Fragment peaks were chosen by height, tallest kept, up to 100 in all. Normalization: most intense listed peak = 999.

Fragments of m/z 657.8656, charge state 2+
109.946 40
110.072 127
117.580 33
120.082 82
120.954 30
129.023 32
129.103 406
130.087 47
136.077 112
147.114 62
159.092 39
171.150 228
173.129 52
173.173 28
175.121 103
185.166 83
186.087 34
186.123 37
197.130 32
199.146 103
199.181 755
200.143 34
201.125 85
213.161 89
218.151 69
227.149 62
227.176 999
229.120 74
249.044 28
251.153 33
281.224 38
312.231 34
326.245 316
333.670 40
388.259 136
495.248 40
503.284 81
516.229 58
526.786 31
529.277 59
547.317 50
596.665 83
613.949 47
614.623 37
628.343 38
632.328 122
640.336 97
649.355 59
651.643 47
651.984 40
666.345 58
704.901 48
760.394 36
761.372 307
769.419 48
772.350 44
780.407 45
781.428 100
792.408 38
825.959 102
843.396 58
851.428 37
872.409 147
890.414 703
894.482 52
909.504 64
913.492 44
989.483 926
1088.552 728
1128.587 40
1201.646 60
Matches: {"LLVVEEEDGLAK": "99%"}
Formula: C58H99N13O21 | Cleavages seen: 10 of 11 | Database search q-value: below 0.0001 | Protein match: Nitroreductase TM1586 (DEACI_2483, A0A8S0W8W6) | Position in protein: 47-58 | Species: Acididesulfobacillus acetoxydans | Neutral mass: 1313.717 Da | Stretches of unproven order: G9-L10
Peak assignments: 129.103 y1-18; 130.087 y1-17; 147.114 y1; 171.150 int(VV-28); 185.166 int(LV-28); 199.146 int(VV); 199.181 a2; 201.125 y2-17; 213.161 int(LV); 218.151 y2; 227.176 b2; 229.120 int(VE); 312.231 int(LVV); 326.245 b3; 388.259 y4; 495.248 y9^2+; 503.284 y5; 632.328 y6; 649.355 p-17^2+; 761.372 y7; 872.409 y8-18; 890.414 y8; 989.483 y9; 1088.552 y10; 1201.646 y11

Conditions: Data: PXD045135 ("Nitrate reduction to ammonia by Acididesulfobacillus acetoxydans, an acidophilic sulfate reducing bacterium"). Origin (species): Acididesulfobacillus acetoxydans. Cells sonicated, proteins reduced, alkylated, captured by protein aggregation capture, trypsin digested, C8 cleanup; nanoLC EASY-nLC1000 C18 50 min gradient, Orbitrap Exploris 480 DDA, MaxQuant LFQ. Recorded for this sample: strain: DSM 29876; material: cells; medium: anoxic basal medium with glycerol and yeast extract; time: mid-exponential phase; treatment: nitrate as electron acceptor (20 mM nitrate). The digesting enzyme was trypsin. MS instrument: Orbitrap Exploris 480 | fragmentation: HCD.